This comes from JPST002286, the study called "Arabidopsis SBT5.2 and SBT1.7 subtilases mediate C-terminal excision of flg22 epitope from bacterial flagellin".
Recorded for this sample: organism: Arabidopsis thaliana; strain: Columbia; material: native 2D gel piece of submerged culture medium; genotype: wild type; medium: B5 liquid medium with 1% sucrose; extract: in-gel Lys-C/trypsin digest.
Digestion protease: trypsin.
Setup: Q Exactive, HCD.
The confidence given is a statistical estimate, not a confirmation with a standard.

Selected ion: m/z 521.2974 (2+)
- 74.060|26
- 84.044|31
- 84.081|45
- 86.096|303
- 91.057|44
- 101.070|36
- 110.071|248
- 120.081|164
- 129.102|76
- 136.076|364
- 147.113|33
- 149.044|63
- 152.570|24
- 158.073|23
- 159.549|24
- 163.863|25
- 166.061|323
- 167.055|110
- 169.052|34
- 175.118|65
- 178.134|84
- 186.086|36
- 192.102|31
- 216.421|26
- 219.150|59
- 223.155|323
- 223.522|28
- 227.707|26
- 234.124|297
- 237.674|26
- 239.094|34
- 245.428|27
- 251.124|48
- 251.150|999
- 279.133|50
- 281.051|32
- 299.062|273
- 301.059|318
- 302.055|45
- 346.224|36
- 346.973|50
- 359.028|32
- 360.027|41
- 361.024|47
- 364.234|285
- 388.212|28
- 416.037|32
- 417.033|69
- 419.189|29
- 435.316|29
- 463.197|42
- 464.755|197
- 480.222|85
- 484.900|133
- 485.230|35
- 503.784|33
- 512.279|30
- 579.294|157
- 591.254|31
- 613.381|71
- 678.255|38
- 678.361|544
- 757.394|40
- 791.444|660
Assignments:
175.118 → y1 +R
480.222 → y4 +MSS
579.294 → y5 +V
678.361 → y6 +V
791.444 → y7 +I
464.755 → y8^2+ +H
251.150 → b2 +LH
364.234 → b3 +I
463.197 → y4-NH3
346.224 → b3-H2O
223.155 → a2
86.096 → imm(L/I)
110.071 → imm(H)
Ranking:
  LHIVVMSSR: 0.99
Molecular formula: C45H80N14O12S | Monoisotopic mass: 1040.5801 Da | Mass error: +0.2 ppm | Share of listed intensity explained: 52% | Backbone bonds with an ion: 6 of 8 | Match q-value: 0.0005 | Protein: Early nodulin-like protein 13 (ENODL13, Q8LC95) | Measured neutral mass: 1040.580 Da | Order not fixed by the main ion series: M6-S8